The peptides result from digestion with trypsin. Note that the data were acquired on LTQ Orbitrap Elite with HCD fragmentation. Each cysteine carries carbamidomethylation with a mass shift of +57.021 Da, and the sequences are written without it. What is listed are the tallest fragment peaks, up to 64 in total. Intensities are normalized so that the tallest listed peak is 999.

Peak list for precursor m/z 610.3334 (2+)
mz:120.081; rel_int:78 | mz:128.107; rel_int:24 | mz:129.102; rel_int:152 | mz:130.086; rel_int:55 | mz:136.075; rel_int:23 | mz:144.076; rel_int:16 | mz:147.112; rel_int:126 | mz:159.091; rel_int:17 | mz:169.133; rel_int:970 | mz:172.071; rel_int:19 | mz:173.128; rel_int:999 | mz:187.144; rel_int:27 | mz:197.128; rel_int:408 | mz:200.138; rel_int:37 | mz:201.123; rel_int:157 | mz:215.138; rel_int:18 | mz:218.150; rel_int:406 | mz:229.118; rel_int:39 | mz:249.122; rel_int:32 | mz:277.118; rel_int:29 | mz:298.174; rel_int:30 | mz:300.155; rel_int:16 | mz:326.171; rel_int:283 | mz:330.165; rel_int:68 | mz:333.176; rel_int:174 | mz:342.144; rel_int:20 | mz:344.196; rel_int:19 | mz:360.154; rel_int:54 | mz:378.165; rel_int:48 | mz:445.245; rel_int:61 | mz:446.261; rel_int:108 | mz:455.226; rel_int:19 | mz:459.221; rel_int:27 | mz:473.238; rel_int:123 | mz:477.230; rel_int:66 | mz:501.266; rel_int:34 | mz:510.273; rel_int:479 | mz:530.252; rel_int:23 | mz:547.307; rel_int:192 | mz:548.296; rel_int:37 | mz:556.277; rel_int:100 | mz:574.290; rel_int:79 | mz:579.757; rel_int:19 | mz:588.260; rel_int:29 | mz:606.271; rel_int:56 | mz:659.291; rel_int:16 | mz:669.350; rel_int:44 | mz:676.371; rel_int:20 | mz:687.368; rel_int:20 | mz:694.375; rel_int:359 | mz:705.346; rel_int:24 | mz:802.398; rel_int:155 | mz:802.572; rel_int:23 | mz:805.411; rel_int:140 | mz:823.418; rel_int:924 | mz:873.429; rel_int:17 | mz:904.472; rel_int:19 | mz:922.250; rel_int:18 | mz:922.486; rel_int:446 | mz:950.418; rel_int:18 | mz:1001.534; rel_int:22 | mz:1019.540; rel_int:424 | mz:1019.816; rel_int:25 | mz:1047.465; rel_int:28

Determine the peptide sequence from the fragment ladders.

The 2+ precursor ion, m/z 610.3334, has neutral mass 1218.652 Da.

From a start of water plus a proton (19.018), the y ions read from the C-terminal end:
y1 147.112: +128.094 = K
y2 218.150: +71.038 = A
y3 333.176: +115.026 = D
y4 446.261: +113.085 = L/I
y5 547.307: +101.046 = T
y6 694.375: +147.068 = F
y7 823.418: +129.043 = E
y8 922.486: +99.068 = V
y9 1019.540: +97.054 = P
From the final y ion to the whole peptide (MH+): 200.12 = a gap (could be L/I + S, or T + V, in either order)

Series: b; read from: N-terminus; start: a proton (1.007):
b2 201.123: +200.116 = a gap (could be L/I + S, or T + V, in either order)
b3 298.174: +97.051 = P

Partial sequence: <200.116>PVEFTLDAK. Leu and Ile weigh the same, so both are written L.

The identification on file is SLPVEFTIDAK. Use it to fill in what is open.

200.116 = SL (calculated 200.116)
Whole peptide: calculated 1218.650 Da, measured 1218.652.

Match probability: 99%
Fragment assignments:
120.081 immonium F
129.102 y1-H2O
130.086 y1-NH3
147.112 y1
169.133 internal-PV-CO
173.128 a2
187.144 internal-TI-CO
197.128 internal-PV
200.138 y2-H2O
201.123 b2
215.138 internal-TI
218.150 y2
229.118 internal-VE
249.122 internal-FT
277.118 internal-EF
298.174 b3
300.155 internal-IDA
326.171 internal-PVE
330.165 internal-TID
333.176 y3
360.154 internal-EFT-H2O
378.165 internal-EFT
446.261 y4
473.238 internal-PVEF
477.230 internal-VEFT
501.266 y9-H2O++
510.273 y9++
547.307 y5
574.290 internal-PVEFT
676.371 y6-H2O
687.368 internal-PVEFTI
694.375 y6
805.411 y7-H2O
823.418 y7
904.472 y8-H2O
922.486 y8
1001.534 y9-H2O
1019.540 y9